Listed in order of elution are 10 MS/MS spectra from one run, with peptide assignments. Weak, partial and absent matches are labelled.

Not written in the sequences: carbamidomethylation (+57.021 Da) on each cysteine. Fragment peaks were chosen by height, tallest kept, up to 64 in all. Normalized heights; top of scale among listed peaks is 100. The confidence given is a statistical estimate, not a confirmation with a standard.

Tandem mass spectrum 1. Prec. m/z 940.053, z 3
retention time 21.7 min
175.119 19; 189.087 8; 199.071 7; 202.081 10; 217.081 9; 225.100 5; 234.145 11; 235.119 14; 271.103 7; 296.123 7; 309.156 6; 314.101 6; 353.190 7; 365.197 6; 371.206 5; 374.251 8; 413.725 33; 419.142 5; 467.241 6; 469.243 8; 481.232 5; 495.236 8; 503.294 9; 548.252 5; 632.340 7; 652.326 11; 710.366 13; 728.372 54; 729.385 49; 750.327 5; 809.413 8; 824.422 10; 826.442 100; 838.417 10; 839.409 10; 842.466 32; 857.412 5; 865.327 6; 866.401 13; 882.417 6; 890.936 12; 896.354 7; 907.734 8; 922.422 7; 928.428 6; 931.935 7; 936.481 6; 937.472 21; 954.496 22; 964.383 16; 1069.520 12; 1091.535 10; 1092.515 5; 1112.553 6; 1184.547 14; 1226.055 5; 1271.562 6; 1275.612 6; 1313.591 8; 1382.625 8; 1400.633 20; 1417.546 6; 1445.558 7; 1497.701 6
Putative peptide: DTDSTGS[Phospho]PDRDGMQPSPHEPPYHSK 0.65; else DTDST[Phospho]GSPDRDGMQPSPHEPPYHSK 0.20
The fragments leave the site open.
Protein match: SH3-containing GRB2-like protein 3-interacting protein 1 (Sgip1, Q8VD37)
Peak annotations for the leading candidate:
ion	m/z
y(6)	728.37
y(6)-H2O	710.37
y(2)	234.15
y(7)-H2O	839.41
y(9)	1091.54
b(2)	217.08
int(PPYH)	495.24
a(2)	189.09
y(3)-H2O	353.19
b(2)-H2O	199.07
b(14)-H3PO4	1445.56
y(16)²⁺	931.94
b(3)-H2O	314.10
y(11)	1275.61
y(7)	857.41
y(3)	371.21
b(4)	419.14

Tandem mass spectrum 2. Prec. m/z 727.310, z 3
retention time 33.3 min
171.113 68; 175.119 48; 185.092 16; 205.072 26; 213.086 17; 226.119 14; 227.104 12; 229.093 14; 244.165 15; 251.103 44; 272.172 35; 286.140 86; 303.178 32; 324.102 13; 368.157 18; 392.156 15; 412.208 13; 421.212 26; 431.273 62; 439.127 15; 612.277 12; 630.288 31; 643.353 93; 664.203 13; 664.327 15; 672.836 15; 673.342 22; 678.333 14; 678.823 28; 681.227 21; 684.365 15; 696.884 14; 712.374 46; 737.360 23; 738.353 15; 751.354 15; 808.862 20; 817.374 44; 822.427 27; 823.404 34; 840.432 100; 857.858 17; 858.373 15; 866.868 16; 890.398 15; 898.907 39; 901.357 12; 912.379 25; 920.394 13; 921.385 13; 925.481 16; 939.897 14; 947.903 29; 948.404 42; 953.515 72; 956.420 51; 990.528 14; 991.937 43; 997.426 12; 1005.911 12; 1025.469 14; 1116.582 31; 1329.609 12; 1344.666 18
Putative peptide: VADYCENNYIQS[Phospho]PDKQR 0.99
Monoisotopic mass: 2178.9041 Da | Protein match: Abl interactor 2 (Abi2, P62484)
Peak annotations:
ion	m/z
y(7)-H3PO4	840.43
y(5)	643.35
b(3)	286.14
y(8)-H3PO4	953.52
b(2)	171.11
y(3)	431.27
y(15)-H3PO4²⁺	956.42
y(1)	175.12
y(6)-H3PO4	712.37
y(13)-H3PO4²⁺	817.37
y(16)-H3PO4²⁺	991.94
y(14)²⁺+i	948.40
y(14)-H3PO4²⁺	898.91
y(2)	303.18
y(9)-H3PO4	1116.58
y(14)²⁺	947.90
y(12)-H3PO4²⁺	737.36
y(11)-H3PO4²⁺+i	673.34
y(11)-H3PO4	1344.67
int(PD)	213.09
y(13)-NH3²⁺	857.86
int(PD-CO)	185.09
int(NNY)	392.16
y(11)-H3PO4²⁺	672.84
int(DYC)	439.13
int(NN)	229.09
y(7)-NH3	921.39
y(7)-H2O	920.39
int(YC)	324.10

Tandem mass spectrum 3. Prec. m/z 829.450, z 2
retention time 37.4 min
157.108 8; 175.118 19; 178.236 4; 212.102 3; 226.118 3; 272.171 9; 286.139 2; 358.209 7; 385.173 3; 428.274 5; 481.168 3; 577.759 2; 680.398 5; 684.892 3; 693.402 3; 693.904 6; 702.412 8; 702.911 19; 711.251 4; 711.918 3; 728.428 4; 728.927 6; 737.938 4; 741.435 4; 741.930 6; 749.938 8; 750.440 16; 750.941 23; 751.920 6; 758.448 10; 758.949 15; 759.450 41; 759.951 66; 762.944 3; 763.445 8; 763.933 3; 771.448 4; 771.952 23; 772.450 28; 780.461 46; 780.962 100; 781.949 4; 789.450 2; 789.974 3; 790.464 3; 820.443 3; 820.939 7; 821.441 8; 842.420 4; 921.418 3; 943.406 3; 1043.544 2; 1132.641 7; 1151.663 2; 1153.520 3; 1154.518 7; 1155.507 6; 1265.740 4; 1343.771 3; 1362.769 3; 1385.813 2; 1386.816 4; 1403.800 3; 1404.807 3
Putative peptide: GSVGAEAPGRPPGPRPR 0.45; else RGGGGTDLGPPAPPRPR 0.15
More than one sequence is compatible with the scan.
Peak annotations for the leading candidate:
ion	m/z
y(1)	175.12
y(2)	272.17
y(1)-H2O	157.11
prec-NH3²⁺+i	821.44
prec-NH3²⁺	820.94
y(3)	428.27
b(3)-H2O	226.12
prec-H2O²⁺	820.44

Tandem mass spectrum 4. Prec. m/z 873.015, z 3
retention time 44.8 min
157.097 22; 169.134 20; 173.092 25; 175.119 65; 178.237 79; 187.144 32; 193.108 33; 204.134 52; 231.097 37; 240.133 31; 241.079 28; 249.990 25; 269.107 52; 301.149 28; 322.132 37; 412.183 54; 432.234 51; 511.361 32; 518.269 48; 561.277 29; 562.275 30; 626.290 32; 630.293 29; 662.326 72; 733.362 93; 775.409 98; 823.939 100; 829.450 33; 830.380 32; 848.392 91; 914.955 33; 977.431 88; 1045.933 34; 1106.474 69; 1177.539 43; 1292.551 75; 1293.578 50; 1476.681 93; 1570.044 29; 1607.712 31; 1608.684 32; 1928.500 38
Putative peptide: GAATEPSQEGS[Phospho]TEGEEEDATEAWR 0.45; else GAATEPS[Phospho]QEGSTEGEEEDATEAWR 0.25; else GAATEPSQEGST[Phospho]EGEEEDATEAWR 0.15; else GAAT[Phospho]EPSQEGSTEGEEEDATEAWR 0.05
The fragments leave the site open.
Protein match: Vacuolar fusion protein MON1 homolog A (Mon1a, Q6PDG8)
Peak annotations for the leading candidate:
ion	m/z
y(6)	733.36
y(7)	848.39
y(8)	977.43
y(5)	662.33
y(9)	1106.47
y(1)	175.12
b(5)-H2O	412.18
y(3)	432.23
y(7)-H2O	830.38
y(4)	561.28
b(4)	301.15

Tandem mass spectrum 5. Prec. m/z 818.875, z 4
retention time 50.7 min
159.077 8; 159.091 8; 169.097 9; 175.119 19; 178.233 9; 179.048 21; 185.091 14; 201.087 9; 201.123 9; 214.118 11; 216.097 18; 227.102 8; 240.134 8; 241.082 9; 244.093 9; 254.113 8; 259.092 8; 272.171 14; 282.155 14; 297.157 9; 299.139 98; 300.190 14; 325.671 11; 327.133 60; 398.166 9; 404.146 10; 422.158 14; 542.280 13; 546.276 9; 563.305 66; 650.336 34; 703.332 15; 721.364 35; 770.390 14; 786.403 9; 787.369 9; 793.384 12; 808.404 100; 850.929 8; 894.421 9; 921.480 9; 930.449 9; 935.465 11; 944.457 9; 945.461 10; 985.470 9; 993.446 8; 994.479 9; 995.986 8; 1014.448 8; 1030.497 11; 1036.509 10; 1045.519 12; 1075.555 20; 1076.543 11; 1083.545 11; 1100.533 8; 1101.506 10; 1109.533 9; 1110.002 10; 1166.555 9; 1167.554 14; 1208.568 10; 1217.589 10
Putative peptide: YYVNTTTNETTWERPSSS[Phospho]PGISASPGPHR 0.55; else YYVNTTTNETTWERPSS[Phospho]SPGISASPGPHR 0.15; else YYVNTTTNETTWERPS[Phospho]SSPGISASPGPHR 0.15
The fragments leave the site open.
Protein match: Growth arrest-specific protein 7 (Gas7, F6QB26)
Peak annotations for the leading candidate:
ion	m/z
y(8)	808.40
a(2)	299.14
y(5)	563.31
b(2)	327.13
y(7)	721.36
y(6)	650.34
y(11)	1075.56
y(1)	175.12
int(NT)	216.10
y(5)²⁺	282.16
int(PS)	185.09
y(6)²⁺	325.67
int(VN)	214.12
y(22)-H3PO4²⁺	1166.56
y(19)-H3PO4²⁺	994.48
int(NE)	244.09
int(IS)	201.12
y(16)-H3PO4²⁺	786.40
y(9)	921.48
y(5)-NH3	546.28
y(21)-H3PO4²⁺	1109.53
int(SA)	159.08
y(17)-H3PO4²⁺	850.93
imm. W	159.09

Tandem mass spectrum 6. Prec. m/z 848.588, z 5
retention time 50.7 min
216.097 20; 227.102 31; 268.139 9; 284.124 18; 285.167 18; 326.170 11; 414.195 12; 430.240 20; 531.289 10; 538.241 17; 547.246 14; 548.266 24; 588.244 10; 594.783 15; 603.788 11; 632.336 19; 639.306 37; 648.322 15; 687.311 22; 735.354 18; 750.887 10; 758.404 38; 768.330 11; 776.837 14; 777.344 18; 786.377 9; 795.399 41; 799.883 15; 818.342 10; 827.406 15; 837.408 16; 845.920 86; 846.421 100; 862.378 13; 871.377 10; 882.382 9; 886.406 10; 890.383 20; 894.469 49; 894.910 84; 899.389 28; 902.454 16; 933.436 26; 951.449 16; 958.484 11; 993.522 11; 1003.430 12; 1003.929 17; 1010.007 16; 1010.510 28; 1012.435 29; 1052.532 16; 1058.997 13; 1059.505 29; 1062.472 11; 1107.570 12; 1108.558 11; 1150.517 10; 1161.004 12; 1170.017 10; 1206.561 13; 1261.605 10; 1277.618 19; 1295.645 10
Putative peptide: QRPHESPCTLACDTSGPEVSQIPCRPQPQS[Phospho]PLGSQEK 0.90
Monoisotopic mass: 4237.8980 Da | Protein match: BTB/POZ domain-containing protein 8 (Btbd8, D3YUB6)
Peak annotations:
ion	m/z
y(15)-H3PO4²⁺+i	846.42
y(15)-H3PO4²⁺	845.92
y(15)²⁺	894.91
y(7)	758.40
b(11)²⁺	639.31
int(PE)	227.10
b(18)²⁺	1012.44
y(18)²⁺+i	1059.51
y(18)-H3PO4²⁺+i	1010.51
b(16)²⁺	899.39
y(5)	548.27
int(SQ)	216.10
b(16)-H2O²⁺	890.38
b(11)	1277.62
b(13)²⁺+i	777.34
b(2)	285.17
b(6)	735.35
int(GPE)	284.12
b(9)-H2O²⁺	538.24
b(18)-NH3²⁺	1003.93
y(16)-H3PO4²⁺	902.45
y(10)-H3PO4	1052.53
y(18)-H3PO4²⁺	1010.01
y(16)²⁺	951.45
b(10)-H2O²⁺	594.78
b(5)	648.32
b(13)²⁺	776.84
b(9)²⁺	547.25
y(18)²⁺	1059.00
b(10)	1206.56
b(18)-H2O²⁺	1003.43
b(21)-NH3²⁺	1161.00
int(PCR)	414.20
b(13)-NH3²⁺	768.33
int(PEV)	326.17
b(10)²⁺	603.79
y(10)	1150.52
b(2)-NH3	268.14

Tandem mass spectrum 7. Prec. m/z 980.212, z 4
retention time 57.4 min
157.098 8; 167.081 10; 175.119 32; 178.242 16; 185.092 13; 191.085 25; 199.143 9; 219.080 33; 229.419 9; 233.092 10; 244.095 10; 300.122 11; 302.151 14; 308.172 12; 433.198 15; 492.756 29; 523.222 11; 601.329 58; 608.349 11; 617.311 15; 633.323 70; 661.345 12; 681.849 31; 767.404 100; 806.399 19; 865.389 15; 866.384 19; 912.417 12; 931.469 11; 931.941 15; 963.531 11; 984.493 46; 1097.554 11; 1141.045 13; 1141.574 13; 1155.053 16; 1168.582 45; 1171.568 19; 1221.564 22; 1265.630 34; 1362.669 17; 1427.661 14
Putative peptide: unidentified

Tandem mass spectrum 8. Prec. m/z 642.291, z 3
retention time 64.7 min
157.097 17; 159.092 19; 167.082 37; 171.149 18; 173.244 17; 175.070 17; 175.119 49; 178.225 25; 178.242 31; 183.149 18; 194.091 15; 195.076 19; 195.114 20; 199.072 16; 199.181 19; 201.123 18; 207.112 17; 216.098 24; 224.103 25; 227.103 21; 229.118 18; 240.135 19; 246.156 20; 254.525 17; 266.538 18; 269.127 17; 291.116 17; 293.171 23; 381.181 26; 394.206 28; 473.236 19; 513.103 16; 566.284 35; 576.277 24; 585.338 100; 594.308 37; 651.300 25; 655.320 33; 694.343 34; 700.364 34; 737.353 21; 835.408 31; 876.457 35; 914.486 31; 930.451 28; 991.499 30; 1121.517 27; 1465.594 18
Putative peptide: SSGSLS[Phospho]PGLETEDPLEAR 0.75; else SSGS[Phospho]LSPGLETEDPLEAR 0.10
The fragments leave the site open.
Protein match: 182 kDa tankyrase-1-binding protein (Tnks1bp1, P58871)
Peak annotations for the leading candidate:
ion	m/z
y(5)	585.34
y(1)	175.12
y(6)	700.36
y(12)-NH3²⁺	655.32
y(8)	930.45
y(5)²⁺	293.17
y(2)	246.16
b(2)	175.07

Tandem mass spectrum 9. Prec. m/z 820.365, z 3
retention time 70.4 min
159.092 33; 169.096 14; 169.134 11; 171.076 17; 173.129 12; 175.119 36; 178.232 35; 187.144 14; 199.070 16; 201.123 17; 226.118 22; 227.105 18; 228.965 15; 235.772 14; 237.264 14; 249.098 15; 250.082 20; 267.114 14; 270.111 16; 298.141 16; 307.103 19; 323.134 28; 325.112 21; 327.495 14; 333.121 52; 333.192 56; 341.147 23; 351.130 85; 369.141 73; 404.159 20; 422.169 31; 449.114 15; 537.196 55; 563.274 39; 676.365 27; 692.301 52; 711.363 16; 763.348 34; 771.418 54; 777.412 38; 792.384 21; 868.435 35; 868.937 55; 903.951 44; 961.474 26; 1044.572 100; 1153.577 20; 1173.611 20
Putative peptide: [Gln->pyro-Glu]-QSS[Phospho]TADAPEAQHEPGITITEWK 0.70; else [Gln->pyro-Glu]-QSST[Phospho]ADAPEAQHEPGITITEWK 0.20; else [Gln->pyro-Glu]-QS[Phospho]STADAPEAQHEPGITITEWK 0.10
The fragments leave the site open.
Protein match: Phosphorylase b kinase regulatory subunit beta (Phkb, Q7TSH2)
Peak annotations for the leading candidate:
ion	m/z
y(9)	1044.57
b(4)-H3PO4	369.14
y(2)	333.19
y(15)²⁺+i	868.94
int(PEAQHE)	692.30
y(16)²⁺	903.95
y(6)	777.41
y(15)²⁺	868.44
imm. W	159.09
y(5)	676.37
y(17)²⁺	961.47
y(10)	1173.61
a(2)	171.08
int(APE)	298.14
b(2)	199.07

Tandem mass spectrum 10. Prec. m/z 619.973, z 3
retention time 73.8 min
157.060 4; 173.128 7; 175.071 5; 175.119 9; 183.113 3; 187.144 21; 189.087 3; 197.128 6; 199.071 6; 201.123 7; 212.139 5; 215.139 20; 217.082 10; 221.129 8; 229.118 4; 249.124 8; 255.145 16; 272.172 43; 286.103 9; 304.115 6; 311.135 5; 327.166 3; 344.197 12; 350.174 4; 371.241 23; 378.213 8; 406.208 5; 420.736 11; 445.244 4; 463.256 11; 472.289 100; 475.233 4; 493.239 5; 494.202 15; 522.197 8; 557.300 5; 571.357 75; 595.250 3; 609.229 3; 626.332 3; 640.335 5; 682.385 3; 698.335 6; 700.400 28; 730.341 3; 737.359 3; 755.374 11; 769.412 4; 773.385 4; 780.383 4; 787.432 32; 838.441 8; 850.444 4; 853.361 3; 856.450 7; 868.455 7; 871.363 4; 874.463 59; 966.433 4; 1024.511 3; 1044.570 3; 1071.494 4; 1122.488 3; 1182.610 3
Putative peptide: ITFTPSS[Phospho]GISSEVTVPR 0.75; else ITFTPS[Phospho]SGISSEVTVPR 0.20
The fragments leave the site open.
Protein match: Tenascin-R (Tnr, Q8BYI9)
Peak annotations for the leading candidate:
ion	m/z
y(4)	472.29
y(5)	571.36
y(8)	874.46
y(2)	272.17
y(7)	787.43
y(6)	700.40
y(3)	371.24
a(2)	187.14
b(2)	215.14
y(2)-NH3	255.15
b(3)-H2O	344.20
b(4)	463.26
int(SE)	217.08
int(SSE-H2O)	286.10
y(1)	175.12
int(TF)	249.12
int(PSS[Phospho]GI)	522.20
int(TF-CO)	221.13
int(IS)	201.12
int(IS-CO)	173.13
y(8)-H2O	856.45
y(13)²⁺	698.34
b(2)-H2O	197.13
int(SE-H2O)	199.07
int(SSE)	304.12
y(11)-H3PO4²⁺	557.30
int(SS)	175.07
b(8)-H3PO4	773.39
int(SS-H2O)	157.06
b(9)-H2O	966.43
int(TFT)	350.17
b(8)	871.36
b(4)-H2O	445.24
int(EV)	229.12
y(6)-H2O	682.39
int(PSS[Phospho]GIS)	609.23
int(SE-CO)	189.09
y(10)	1044.57
int(IS-H2O)	183.11

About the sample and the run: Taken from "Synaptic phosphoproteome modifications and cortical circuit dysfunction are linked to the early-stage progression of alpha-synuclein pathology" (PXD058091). The sample material stems from Mus musculus. Conditions of this sample: strain: C57; material: sensorimotor cortex homogenate; treatment: alpha-synuclein preformed fibrils; time: 3 months post-injection; extract: phosphopeptide enrichment (PolyMAC). Protease used: trypsin. Fragmentation by HCD; spectra measured on Orbitrap Fusion Lumos.